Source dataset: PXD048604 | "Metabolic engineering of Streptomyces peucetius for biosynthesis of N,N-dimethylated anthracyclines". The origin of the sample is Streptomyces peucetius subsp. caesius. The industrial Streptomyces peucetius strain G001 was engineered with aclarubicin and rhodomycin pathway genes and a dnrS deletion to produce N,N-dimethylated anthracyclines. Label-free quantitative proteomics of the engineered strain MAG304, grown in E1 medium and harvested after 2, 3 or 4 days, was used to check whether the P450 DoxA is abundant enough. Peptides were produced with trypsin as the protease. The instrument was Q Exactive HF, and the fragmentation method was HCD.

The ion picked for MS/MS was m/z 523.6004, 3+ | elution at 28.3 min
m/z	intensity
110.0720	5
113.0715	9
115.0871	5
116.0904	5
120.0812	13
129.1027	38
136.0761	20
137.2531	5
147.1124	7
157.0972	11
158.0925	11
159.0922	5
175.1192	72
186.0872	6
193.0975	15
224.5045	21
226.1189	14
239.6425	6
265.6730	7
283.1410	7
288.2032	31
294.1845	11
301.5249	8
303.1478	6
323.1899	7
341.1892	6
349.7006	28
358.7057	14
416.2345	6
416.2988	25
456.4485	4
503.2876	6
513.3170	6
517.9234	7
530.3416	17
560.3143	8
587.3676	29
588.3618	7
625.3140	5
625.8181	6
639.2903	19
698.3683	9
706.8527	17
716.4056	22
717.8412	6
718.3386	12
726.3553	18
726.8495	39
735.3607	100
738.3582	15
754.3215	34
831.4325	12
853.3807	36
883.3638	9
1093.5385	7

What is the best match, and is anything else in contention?
VGYRFDDEGNKIR
Match confidence: very strong

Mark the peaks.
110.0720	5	n/a
113.0715	9	n/a
115.0871	5	n/a
116.0904	5	n/a
120.0812	13	F immonium
129.1027	38	a2
136.0761	20	Y immonium
137.2531	5	n/a
147.1124	7	n/a
157.0972	11	b2
158.0925	11	y1-NH3
159.0922	5	n/a
175.1192	72	y1
186.0872	6	n/a
193.0975	15	n/a
224.5045	21	n/a
226.1189	14	n/a
239.6425	6	n/a
265.6730	7	y4 2+
283.1410	7	n/a
288.2032	31	y2
294.1845	11	y5 2+
301.5249	8	n/a
303.1478	6	n/a
323.1899	7	n/a
341.1892	6	n/a
349.7006	28	y6-H2O 2+
358.7057	14	y6 2+
416.2345	6	n/a
416.2988	25	y3
456.4485	4	n/a
503.2876	6	n/a
513.3170	6	y4-NH3
517.9234	7	parent-NH3 3+
530.3416	17	y4
560.3143	8	n/a
587.3676	29	y5
588.3618	7	n/a
625.3140	5	y10 2+
625.8181	6	y10 2+ isotope
639.2903	19	n/a
698.3683	9	n/a
706.8527	17	y11 2+
716.4056	22	y6
717.8412	6	n/a
718.3386	12	n/a
726.3553	18	y12-H2O 2+
726.8495	39	y12-NH3 2+
735.3607	100	y12 2+
738.3582	15	b6
754.3215	34	n/a
831.4325	12	y7
853.3807	36	b7
883.3638	9	n/a
1093.5385	7	n/a

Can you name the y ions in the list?
y1, y2, y3, y4, y5, y6, y7, y10, y11 and y12.

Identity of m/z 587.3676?
Identity of m/z 587.3676: y5 - the last 5 residues (GNKIR), charge 1+.

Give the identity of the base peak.
The ion y12 2+ gives the peak at m/z 735.3607; it corresponds to the last 12 residues (GYRFDDEGNKIR), charge 2+.

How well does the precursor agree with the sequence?
The mass error is +3.2 ppm, as the calculated m/z is 523.5987.